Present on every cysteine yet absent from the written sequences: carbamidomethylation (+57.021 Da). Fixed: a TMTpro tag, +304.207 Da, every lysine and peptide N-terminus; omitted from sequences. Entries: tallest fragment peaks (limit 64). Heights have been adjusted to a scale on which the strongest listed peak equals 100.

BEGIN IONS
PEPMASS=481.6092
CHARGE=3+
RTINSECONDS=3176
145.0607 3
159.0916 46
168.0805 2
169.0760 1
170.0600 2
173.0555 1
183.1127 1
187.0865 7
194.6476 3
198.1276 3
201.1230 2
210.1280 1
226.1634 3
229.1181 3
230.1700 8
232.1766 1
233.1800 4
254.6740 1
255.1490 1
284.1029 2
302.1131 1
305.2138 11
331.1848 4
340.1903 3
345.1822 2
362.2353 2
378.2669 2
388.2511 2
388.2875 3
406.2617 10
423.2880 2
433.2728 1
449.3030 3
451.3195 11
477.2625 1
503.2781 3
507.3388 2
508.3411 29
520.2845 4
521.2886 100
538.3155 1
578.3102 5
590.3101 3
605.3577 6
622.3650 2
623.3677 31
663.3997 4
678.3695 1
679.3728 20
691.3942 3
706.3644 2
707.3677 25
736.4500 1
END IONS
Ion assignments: y1 +K (451.3195), y1^2 (226.1634), y2 +G (508.3411), y2^2 (254.6740), y3 +D (623.3677), y4 +L (736.4500), b1 +T (406.2617), b2 +D (521.2886), b3 +W (707.3677), y3-18 (605.3577), b2-18 (503.2781), a1 (378.2669), a3 (679.3728), internal-DG-28 (145.0607), internal-DG (173.0555), internal-LD-28 (201.1230), internal-LD (229.1181), internal-DW (302.1131), Imm-W (159.0916), cleaved tag (305.2138)
Possible identities:
- TDWLDGK: 0.99
Mods: only the fixed ones | Molecular formula: C53[13C]14H105N11[15N]4O19 | Precursor error: -0.3 ppm | Explained intensity: 78% | Order taken from the database: none

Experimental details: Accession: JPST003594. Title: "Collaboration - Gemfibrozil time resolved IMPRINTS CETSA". organism=Homo sapiens. Experimental condition: strain: PC3; fraction: 12. Proteins were proteolysed with trypsin. Data were collected with HCD fragmentation on Q Exactive.